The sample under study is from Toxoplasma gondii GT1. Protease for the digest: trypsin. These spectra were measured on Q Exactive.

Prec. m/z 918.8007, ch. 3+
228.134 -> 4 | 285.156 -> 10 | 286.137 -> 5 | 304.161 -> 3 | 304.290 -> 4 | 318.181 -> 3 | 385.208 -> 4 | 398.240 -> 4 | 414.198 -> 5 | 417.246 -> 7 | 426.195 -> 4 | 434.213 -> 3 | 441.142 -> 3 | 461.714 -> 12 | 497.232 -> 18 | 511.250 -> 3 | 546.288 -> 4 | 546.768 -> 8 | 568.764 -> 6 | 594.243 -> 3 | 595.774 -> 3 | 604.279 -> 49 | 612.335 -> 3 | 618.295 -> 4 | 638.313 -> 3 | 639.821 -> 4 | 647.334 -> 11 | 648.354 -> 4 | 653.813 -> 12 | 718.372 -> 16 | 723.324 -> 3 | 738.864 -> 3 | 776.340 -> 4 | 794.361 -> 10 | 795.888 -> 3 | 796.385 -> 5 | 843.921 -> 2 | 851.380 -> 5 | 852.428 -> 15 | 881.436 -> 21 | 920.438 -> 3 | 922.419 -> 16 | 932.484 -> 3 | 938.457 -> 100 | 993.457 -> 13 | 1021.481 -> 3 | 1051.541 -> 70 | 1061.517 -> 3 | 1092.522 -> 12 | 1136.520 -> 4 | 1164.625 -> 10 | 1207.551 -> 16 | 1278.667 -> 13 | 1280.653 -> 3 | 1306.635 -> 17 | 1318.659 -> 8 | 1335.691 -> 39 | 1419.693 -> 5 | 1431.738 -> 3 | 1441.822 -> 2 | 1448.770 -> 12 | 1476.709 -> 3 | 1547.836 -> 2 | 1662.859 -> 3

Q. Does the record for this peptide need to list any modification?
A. Yes. Reportable: carbamidomethylation on C5.

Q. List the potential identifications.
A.
1) APQHC(+57.02)SIQAVDVIGNLIGYATELER: 0.99

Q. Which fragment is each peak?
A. 228.134: internal NL, 285.156: internal IGN, 286.137: internal AVD, 304.161: y2, 385.208: internal AVDV, 398.240: internal IGNL, 414.198: internal QAVD, 417.246: y3, 434.213: b4, 461.714: b8^2+, 497.232: b9^2+, 546.288: y4, 546.768: b10^2+, 594.243: b5, 604.279: b11^2+, 647.334: y5, 653.813: b12^2+, 718.372: y6, 723.324: internal PQHC(+57.02)SI, 738.864: b14^2+, 794.361: b7, 795.888: b15^2+, 796.385: b15^2+ 13C, 843.921: b16-NH3^2+, 852.428: b16^2+, 881.436: y7, 920.438: y8-H2O, 922.419: b8, 938.457: y8, 993.457: b9, 1051.541: y9, 1092.522: b10, 1164.625: y10, 1207.551: b11, 1278.667: y11, 1318.659: y12-NH3, 1335.691: y12, 1419.693: b13, 1431.738: y13-NH3, 1448.770: y13, 1547.836: y14, 1662.859: y15

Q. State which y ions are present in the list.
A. y2, y3, y4, y5, y6, y7, y8, y9, y10, y11, y12, y13, y14 and y15.

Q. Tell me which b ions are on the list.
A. b4, b5, b7, b8, b9, b10, b11, b12, b13, b14, b15 and b16.